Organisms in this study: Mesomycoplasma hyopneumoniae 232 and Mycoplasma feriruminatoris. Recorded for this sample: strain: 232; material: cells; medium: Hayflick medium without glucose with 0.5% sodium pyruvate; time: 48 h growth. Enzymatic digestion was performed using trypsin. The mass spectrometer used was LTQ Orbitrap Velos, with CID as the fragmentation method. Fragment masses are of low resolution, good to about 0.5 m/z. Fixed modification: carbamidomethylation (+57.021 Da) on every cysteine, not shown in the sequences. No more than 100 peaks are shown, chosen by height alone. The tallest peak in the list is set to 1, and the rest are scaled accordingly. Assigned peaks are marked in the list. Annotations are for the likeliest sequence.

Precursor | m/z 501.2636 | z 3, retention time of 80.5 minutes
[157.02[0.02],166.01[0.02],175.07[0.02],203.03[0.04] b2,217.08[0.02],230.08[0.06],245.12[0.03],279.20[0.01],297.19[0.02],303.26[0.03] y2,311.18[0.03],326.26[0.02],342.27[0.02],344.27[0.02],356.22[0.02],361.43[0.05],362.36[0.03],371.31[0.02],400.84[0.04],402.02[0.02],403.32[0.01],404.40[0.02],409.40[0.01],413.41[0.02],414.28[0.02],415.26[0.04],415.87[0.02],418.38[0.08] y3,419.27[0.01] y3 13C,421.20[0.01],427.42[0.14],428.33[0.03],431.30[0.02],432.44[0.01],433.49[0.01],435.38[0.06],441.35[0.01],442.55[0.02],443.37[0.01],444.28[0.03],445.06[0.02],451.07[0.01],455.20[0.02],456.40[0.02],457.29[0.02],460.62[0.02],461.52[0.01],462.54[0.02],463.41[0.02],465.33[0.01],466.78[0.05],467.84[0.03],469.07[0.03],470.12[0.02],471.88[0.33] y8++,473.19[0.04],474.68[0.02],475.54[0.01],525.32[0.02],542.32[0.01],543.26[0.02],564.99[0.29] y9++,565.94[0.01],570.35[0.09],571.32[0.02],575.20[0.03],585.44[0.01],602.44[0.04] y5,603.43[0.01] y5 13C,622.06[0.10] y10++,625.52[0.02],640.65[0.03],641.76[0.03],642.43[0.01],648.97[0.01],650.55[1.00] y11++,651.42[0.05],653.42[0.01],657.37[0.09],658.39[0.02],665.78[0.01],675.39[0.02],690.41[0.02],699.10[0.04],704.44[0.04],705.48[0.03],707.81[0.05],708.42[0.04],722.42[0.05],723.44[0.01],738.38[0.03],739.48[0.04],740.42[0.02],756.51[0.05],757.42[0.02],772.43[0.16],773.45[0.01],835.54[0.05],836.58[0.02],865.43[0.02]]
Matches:
1. SDGNWINLLADRK, firm, 99%
Molecular formula: C65H104N20O21
Monoisotopic mass: 1500.7685 Da
From protein: Protein p102 (P102, Q601M0)
Residues: 755-767
Organism: Mesomycoplasma hyopneumoniae
Observed mass: 1500.769 Da
Cleavage: one end was not made by the enzyme
Order not fixed by the main ion series: S1-D2, I6-L8, L9-A10, R12-K13